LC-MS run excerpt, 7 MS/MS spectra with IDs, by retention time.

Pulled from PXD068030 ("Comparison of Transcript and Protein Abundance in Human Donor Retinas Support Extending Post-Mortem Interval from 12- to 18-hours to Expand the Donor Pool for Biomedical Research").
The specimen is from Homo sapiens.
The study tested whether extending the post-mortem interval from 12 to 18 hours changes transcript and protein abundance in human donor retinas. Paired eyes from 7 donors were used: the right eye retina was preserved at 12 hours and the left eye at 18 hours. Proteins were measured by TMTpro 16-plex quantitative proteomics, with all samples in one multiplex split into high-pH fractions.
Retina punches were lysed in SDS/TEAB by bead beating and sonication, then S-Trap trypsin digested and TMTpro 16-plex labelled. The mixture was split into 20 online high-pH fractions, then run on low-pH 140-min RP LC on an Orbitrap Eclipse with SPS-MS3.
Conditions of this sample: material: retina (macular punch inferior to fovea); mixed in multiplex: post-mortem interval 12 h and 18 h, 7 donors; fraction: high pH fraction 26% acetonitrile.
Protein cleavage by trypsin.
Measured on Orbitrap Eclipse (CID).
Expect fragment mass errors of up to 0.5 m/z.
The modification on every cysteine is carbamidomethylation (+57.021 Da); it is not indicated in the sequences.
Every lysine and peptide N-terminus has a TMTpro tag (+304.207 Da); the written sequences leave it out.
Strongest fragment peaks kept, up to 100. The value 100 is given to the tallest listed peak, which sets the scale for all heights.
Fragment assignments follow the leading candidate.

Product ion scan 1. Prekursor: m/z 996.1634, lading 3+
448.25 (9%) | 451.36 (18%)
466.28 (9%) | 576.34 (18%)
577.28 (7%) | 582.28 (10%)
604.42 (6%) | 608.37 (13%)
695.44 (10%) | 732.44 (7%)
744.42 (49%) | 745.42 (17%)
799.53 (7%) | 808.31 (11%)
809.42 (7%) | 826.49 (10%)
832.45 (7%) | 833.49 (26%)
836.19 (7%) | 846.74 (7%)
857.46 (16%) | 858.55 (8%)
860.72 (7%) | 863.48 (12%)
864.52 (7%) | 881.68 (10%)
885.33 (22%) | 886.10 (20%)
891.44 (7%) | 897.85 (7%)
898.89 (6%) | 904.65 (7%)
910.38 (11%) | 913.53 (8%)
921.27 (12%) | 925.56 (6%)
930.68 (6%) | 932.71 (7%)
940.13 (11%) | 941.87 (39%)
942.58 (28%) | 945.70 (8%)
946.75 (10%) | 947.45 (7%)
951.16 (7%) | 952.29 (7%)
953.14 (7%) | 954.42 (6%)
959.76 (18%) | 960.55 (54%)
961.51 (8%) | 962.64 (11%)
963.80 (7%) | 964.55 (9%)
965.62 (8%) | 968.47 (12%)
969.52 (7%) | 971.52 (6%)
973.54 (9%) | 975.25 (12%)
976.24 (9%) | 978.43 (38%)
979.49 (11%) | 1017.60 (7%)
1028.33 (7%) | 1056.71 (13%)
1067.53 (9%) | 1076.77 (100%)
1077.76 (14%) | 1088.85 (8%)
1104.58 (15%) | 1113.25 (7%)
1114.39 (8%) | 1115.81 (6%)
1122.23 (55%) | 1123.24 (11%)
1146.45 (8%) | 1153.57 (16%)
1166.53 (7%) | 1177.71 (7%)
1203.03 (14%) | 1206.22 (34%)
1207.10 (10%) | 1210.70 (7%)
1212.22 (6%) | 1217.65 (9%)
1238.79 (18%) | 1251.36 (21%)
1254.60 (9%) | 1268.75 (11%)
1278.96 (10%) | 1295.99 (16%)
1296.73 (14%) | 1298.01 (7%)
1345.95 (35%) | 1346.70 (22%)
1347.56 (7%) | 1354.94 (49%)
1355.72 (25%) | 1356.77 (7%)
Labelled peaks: y5 576.34 | y5 iso1 577.28 | b3 604.42 | b4 732.44 | y7 744.42 | y7 iso1 745.42 | y8 857.46 | y8 iso1 858.55 | b5 863.48 | b5 iso1 864.52 | b14²⁺ 941.87 | y9 1017.60 | b16-H2O²⁺ 1056.71 | y10 1104.58 | b17²⁺ 1122.23 | b19²⁺ 1206.22 | y11 1217.65 | b20²⁺ 1254.60 | b22-H2O²⁺ 1345.95 | b22²⁺ 1354.94
Rank 1: VTVQMEPSDSYEVLSCIPAPSLPY
ID confidence: highly likely, 90%
Could also be: none
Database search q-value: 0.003
Order not shown by the fragments: V1-V3, E6-V13, P18-A19, S21-L22, P23-Y24

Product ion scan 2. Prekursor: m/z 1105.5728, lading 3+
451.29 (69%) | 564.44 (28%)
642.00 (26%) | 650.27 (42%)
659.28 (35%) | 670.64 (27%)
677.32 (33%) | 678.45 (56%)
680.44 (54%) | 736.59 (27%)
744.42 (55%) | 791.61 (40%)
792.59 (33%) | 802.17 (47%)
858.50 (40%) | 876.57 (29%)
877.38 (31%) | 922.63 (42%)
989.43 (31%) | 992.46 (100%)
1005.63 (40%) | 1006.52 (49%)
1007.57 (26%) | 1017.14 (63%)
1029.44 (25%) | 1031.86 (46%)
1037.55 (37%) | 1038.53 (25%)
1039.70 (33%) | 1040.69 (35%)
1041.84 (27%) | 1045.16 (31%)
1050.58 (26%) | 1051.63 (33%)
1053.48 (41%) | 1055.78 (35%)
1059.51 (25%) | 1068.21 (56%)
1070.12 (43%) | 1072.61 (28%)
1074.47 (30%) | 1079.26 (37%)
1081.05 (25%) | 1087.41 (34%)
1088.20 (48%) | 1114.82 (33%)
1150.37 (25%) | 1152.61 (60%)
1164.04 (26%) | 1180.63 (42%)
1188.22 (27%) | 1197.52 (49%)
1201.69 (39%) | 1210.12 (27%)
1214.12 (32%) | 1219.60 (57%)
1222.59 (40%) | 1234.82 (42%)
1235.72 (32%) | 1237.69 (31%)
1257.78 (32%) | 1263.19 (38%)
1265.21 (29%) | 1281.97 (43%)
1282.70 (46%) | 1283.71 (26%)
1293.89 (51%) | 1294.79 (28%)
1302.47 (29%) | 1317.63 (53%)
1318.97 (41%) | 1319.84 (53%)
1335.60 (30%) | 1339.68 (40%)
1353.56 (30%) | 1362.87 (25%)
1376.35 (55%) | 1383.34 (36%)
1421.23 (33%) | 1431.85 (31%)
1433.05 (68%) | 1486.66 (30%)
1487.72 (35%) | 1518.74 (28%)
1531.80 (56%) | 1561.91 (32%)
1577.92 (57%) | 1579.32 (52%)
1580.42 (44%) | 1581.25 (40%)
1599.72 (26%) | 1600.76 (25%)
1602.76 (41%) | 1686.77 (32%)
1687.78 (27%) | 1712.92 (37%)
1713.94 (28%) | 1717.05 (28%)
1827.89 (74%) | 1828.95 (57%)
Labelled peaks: y1 451.29 | y2 564.44 | b8²⁺ 642.00 | b3 677.32 | y3 678.45 | y4 791.61 | y11²⁺ 802.17 | y12²⁺ 858.50 | b5 877.38 | y5 922.63 | b6 1006.52 | b6 iso1 1007.57 | y15²⁺ 1017.14 | y6 1051.63 | b16-NH3²⁺ or b16-H2O²⁺ 1059.51 | b16²⁺ 1068.21 | y7 1180.63 | b18-H2O²⁺ 1188.22 | b18²⁺ 1197.52 | y18²⁺ 1219.60 | b8 1282.70 | b8 iso1 1283.71 | y8 1317.63 | y20²⁺ 1319.84 | b9 1339.68 | b21²⁺ 1376.35 | b10 1486.66 | y10 1487.72 | b11 1599.72 | b11 iso1 1600.76 | y11 1602.76 | b12 1712.92 | b12 iso1 1713.94 | b13 1827.89
Rank 1: QEDAEEYLGFILN[Deamidated]GLHEEMLNLK
ID confidence: almost certain, 98%
Could also be: none
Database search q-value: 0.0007
Order not shown by the fragments: Q1-D3, A4-E5, Y7-L8, G14-L15

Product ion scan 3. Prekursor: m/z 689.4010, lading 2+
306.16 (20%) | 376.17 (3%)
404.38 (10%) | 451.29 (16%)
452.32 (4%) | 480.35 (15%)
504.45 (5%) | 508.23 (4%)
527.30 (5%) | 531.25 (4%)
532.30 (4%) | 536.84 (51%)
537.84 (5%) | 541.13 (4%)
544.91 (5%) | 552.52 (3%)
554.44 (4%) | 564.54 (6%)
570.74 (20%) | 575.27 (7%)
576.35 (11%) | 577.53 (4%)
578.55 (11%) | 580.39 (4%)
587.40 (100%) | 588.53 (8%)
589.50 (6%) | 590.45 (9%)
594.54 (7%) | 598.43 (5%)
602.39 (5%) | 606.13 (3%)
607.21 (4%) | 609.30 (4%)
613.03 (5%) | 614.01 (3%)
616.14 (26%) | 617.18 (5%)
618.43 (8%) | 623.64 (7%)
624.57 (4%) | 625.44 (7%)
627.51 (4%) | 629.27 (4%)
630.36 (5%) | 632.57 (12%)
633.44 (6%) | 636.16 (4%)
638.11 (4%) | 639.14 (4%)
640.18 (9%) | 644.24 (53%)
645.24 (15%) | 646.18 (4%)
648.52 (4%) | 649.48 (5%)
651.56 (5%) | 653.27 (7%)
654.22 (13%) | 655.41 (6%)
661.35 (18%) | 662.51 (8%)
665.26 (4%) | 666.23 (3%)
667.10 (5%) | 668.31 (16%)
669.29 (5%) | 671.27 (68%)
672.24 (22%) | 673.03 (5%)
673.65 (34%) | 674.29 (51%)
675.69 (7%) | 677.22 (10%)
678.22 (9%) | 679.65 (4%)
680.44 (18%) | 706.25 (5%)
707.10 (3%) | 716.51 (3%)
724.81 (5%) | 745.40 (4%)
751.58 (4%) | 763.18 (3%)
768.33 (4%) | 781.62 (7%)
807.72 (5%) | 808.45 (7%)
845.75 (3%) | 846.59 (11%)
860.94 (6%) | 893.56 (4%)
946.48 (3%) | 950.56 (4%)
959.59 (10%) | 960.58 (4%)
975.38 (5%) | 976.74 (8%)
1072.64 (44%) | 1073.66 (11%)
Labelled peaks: y2 306.16 | y4 532.30 | precursor-H2O²⁺ 680.44 | y6 716.51 | b5 846.59 | b6 959.59 | b7 1072.64 | b7 iso1 1073.66
Rank 1: IDEAILITW
ID confidence: highly likely, 85%
Could also be: anything else [less likely, 15%]
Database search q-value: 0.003
Order not shown by the fragments: I1-E3, A4-I5, T8-W9

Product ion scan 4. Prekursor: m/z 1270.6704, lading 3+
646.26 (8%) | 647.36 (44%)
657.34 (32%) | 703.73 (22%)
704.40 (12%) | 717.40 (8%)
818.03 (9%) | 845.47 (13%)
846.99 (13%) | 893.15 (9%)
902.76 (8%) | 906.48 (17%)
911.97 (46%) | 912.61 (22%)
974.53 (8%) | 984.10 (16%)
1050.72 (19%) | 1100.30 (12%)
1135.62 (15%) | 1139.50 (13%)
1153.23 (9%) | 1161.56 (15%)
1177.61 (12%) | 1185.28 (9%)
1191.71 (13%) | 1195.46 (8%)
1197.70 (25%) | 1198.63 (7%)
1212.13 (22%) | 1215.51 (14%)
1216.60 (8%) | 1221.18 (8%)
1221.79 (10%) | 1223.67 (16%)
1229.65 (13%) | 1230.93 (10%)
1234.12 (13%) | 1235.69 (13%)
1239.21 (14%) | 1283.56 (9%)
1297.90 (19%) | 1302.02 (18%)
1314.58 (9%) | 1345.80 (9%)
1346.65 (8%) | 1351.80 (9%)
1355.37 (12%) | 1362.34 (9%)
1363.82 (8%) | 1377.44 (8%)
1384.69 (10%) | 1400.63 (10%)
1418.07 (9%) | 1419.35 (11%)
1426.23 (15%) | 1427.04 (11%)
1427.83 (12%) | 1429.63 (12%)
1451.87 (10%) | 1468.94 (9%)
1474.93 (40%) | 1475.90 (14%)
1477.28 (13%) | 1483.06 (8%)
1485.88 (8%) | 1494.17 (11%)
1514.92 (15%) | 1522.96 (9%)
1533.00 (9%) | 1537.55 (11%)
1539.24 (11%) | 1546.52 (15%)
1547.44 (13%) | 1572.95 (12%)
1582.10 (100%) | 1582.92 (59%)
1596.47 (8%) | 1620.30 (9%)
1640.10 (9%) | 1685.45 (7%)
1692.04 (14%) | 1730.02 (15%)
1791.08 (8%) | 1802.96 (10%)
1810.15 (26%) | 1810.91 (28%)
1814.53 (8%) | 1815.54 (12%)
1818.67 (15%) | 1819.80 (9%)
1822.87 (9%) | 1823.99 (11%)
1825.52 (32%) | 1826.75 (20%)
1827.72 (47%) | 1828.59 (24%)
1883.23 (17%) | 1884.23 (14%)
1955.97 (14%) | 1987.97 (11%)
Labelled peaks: b3 647.36 | y6 717.40 | y11²⁺ 818.03 | y7 845.47 | y13²⁺ 911.97 | y8 974.53 | b16-H2O²⁺ 1050.72 | y18²⁺ 1191.71 | b8-H2O 1197.70 | b8 1215.51 | b8 iso1 1216.60 | y20²⁺ 1297.90 | b9 1314.58 | y21²⁺ 1355.37 | b10 1427.83 | b21²⁺ 1483.06 | y25²⁺ 1582.10 | y12 1692.04 | y13 1822.87 | y13 iso1 1823.99
Rank 1: QVDPLNEDVLLAMEDMGLDKEQTLQSLR isolated at M+1
ID confidence: almost certain, 98%
Could also be: none
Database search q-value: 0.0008
Order not shown by the fragments: Q1-D3, P4-E7, L11-D15, L18-K20, T23-R28

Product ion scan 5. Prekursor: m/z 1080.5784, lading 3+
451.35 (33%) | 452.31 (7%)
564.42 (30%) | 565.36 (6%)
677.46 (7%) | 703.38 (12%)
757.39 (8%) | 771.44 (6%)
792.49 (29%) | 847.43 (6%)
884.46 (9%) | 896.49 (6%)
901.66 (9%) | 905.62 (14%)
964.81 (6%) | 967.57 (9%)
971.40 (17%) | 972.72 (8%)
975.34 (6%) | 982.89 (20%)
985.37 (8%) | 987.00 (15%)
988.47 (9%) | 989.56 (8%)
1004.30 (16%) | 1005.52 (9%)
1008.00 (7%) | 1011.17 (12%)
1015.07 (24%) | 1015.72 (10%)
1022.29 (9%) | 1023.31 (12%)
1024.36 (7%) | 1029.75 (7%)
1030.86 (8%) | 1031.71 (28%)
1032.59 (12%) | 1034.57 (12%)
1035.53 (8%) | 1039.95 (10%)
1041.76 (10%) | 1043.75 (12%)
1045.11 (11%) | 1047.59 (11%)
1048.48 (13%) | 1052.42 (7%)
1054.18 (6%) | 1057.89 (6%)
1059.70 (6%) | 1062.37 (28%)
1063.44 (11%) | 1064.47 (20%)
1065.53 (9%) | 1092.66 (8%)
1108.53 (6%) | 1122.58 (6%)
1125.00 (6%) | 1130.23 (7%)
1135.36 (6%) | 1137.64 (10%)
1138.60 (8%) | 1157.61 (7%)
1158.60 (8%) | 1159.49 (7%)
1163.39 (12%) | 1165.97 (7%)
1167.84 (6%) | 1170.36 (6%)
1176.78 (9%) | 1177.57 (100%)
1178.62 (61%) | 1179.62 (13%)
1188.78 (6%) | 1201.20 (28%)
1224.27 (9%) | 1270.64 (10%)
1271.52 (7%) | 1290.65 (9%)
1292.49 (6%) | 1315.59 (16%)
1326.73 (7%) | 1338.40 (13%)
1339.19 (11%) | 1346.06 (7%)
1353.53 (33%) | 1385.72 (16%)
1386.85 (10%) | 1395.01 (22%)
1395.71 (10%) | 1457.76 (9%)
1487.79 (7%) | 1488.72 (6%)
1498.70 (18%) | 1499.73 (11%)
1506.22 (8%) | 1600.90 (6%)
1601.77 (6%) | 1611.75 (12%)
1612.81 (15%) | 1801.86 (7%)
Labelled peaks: y1 451.35 | y1 iso1 452.31 | y2 564.42 | y3 677.46 | y4 792.49 | y5 905.62 | y15²⁺ 982.89 | y16²⁺ 1031.71 | y6 1034.57 | y6 iso1 1035.53 | b6 1064.47 | b6 iso1 1065.53 | b18-H2O²⁺ 1158.60 | b7 1177.57 | b19²⁺ 1224.27 | b21²⁺ 1338.40 | b22-H2O²⁺ 1385.72 | b22²⁺ or y22-H2O²⁺ 1395.01 | b10 1487.79 | b10 iso1 1488.72 | b11 1600.90 | b11 iso1 1601.77
Rank 1: QCENDIIPNVLEAM[Oxidation]ISGELDILK isolated at M+1
ID confidence: highly likely, 95%
Could also be: none
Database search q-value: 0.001
Order not shown by the fragments: Q1-I6, N9-V10, E12-G17

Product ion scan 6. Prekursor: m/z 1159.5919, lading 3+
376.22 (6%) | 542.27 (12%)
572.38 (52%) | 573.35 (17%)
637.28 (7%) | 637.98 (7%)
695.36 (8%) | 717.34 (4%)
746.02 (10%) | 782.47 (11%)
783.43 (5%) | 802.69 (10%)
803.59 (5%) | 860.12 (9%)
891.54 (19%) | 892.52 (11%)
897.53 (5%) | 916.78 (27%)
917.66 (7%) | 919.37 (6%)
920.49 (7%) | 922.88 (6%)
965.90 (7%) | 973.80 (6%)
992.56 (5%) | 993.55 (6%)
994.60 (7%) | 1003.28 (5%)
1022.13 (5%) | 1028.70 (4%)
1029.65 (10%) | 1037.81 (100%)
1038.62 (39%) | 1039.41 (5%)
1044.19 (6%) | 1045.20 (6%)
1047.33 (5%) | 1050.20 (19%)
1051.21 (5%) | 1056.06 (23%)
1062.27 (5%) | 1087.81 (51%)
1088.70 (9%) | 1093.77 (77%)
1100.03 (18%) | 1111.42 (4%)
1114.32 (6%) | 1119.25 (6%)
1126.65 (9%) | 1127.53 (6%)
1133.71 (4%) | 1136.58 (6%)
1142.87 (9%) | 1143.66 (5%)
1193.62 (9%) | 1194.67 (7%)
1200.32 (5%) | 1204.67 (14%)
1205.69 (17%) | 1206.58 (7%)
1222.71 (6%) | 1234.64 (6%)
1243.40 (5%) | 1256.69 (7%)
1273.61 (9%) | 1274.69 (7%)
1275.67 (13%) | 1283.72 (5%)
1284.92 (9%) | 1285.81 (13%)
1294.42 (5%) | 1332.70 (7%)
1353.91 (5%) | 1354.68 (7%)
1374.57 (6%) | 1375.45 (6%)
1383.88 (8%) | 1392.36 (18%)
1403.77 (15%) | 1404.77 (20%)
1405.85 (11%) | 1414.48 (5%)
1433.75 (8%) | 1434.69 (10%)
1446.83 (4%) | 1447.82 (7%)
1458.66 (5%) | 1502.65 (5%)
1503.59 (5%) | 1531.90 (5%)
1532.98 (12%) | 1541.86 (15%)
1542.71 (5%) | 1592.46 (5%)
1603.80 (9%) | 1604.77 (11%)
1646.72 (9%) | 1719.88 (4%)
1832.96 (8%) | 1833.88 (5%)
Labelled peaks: b1 376.22 | b3 572.38 | b3 iso1 573.35 | y6 695.36 | b11²⁺ 746.02 | b5 782.47 | b5 iso1 783.43 | b12²⁺ 802.69 | b13²⁺ 860.12 | y8 891.54 | y8 iso1 892.52 | b6 897.53 | b14²⁺ 916.78 | y9 992.56 | b7-H2O 994.60 | b16²⁺ 1037.81 | y21-H2O²⁺ 1093.77 | b8 1126.65 | b8 iso1 1127.53 | y11 1136.58 | b18²⁺ 1142.87 | y12 1193.62 | y12 iso1 1194.67 | b9-NH3 1256.69 | b9 1273.61 | b9 iso1 1274.69 | b22-H2O²⁺ 1284.92 | y14 1403.77 | b10 1433.75 | y15 1531.90 | b12 1603.80 | b12 iso1 1604.77
Rank 1: APVPIDDNFCGLDINQPLGGSTPVEGLTLY
ID confidence: highly likely, 90%
Could also be: none
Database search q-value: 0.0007
Order not shown by the fragments: P2-V3, P4-I5, D7-N8, P17-L18, G20-S21, P23-V24, E25-Y30

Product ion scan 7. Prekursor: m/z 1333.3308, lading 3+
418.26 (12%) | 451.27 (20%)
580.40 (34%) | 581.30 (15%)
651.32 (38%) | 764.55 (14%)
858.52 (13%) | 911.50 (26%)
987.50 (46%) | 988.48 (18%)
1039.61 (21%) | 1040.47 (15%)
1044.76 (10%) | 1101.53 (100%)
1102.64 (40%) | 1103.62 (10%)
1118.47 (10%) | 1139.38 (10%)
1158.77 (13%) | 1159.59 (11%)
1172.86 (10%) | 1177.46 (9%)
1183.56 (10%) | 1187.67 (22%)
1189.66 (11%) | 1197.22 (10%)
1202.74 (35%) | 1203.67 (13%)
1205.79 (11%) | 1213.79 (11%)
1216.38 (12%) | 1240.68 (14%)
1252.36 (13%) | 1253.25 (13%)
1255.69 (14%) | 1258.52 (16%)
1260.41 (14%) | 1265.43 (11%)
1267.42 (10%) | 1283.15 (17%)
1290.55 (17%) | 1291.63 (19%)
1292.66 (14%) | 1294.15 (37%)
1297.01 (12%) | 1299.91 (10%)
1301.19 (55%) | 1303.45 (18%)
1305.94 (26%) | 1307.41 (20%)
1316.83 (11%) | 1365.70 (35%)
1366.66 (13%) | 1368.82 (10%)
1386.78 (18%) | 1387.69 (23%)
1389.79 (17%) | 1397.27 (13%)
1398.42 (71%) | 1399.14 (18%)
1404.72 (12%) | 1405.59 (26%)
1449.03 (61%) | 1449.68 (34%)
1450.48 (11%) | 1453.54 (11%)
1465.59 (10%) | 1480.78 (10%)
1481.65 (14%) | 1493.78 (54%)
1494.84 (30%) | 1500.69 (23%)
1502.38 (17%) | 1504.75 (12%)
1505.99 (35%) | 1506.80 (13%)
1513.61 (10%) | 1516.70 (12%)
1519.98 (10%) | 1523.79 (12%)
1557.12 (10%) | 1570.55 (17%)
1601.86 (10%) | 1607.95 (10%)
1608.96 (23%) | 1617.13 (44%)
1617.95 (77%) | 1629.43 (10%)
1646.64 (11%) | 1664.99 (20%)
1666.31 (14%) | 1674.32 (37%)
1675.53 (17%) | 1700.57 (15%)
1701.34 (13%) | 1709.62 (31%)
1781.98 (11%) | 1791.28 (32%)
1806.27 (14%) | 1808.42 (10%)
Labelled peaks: b1 418.26 | y1 451.27 | y2 580.40 | y2 iso1 581.30 | y3 651.32 | y4 764.55 | b5 858.52 | y5 911.50 | b6 987.50 | b6 iso1 988.48 | y6 1039.61 | y6 iso1 1040.47 | b7 1101.53 | b7 iso1 1102.64 | y7 1202.74 | y7 iso1 1203.67 | y17²⁺ 1205.79 | b9 1255.69 | b21²⁺ 1316.83 | y8 1365.70 | y8 iso1 1366.66 | b10 1386.78 | b22²⁺ 1398.42 | y22²⁺ 1449.03 | y9 1493.78 | y9 iso1 1494.84 | b11 1500.69 | y23²⁺ 1505.99 | y24²⁺ 1570.55 | b25²⁺ 1617.13 | b27²⁺ 1709.62
Rank 1: LPDEVENPGMNSGM[Oxidation]LEEDLIQYYQFLAEK isolated at M+1
ID confidence: highly likely, 85%
Could also be: anything else [less likely, 15%]
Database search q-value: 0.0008
Order not shown by the fragments: P2-V5, P8-G9, G13-I20